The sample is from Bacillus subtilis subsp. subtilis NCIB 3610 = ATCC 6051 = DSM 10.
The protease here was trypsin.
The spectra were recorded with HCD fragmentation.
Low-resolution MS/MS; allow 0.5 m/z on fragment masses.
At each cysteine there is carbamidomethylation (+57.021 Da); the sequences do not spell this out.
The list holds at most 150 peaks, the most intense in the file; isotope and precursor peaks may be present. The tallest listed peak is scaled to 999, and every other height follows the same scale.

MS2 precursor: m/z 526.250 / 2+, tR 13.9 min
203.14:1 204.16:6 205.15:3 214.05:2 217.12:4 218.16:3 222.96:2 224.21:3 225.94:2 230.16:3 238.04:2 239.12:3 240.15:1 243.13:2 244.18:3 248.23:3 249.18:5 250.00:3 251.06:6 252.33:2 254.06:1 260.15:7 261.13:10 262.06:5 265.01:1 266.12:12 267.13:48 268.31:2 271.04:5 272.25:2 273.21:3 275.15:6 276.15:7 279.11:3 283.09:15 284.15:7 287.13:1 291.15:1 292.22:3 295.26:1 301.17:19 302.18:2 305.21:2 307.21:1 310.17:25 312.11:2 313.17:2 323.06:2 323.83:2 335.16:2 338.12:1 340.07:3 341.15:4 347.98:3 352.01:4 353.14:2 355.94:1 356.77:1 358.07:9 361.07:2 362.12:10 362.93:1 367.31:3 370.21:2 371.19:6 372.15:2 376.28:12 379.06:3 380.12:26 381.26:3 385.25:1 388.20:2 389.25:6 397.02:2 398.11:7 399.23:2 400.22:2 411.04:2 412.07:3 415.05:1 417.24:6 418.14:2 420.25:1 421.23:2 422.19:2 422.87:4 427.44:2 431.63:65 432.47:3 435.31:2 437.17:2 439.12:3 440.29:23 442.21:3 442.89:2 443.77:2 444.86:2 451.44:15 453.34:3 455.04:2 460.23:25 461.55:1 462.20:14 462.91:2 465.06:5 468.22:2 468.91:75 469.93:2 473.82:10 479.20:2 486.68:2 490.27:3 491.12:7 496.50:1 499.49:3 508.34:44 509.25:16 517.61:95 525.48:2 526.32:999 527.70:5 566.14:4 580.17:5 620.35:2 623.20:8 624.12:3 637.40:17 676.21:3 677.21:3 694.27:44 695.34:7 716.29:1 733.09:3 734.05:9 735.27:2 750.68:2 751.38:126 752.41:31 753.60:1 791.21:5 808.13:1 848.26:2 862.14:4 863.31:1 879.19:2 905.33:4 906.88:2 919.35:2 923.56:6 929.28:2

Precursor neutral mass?
A neutral mass of 1050.485 Da follows from (m/z − 1.00728) × 2.

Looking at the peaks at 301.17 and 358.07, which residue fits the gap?
The difference is 56.90, which corresponds to glycine (G), residue mass 57.02.

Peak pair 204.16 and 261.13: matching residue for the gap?
The difference is 56.97, which corresponds to glycine (G), residue mass 57.02.

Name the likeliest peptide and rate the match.
DGQGGGYRGGK
Match confidence: very strong, 99%

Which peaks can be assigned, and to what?
204.16 y2, 261.13 y3, 417.24 y4, 637.40 y6, 694.27 y7, 751.38 y8, 376.28 y8^2, 440.29 y9^2, 468.91 y10^2, 301.17 b3, 358.07 b4, 791.21 b8, 905.33 b10, 283.09 b3-H2O, 340.07 b4-H2O, 341.15 b4-NH3, 398.11 b5-NH3, 273.21 a3, 517.61 prec-H2O^2, 399.23 b5-NH3 13C, 418.14 y4 13C, 695.34 y7 13C, 752.41 y8 13C

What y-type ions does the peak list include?
y2, y3, y4, y6, y7, y8, y9 and y10.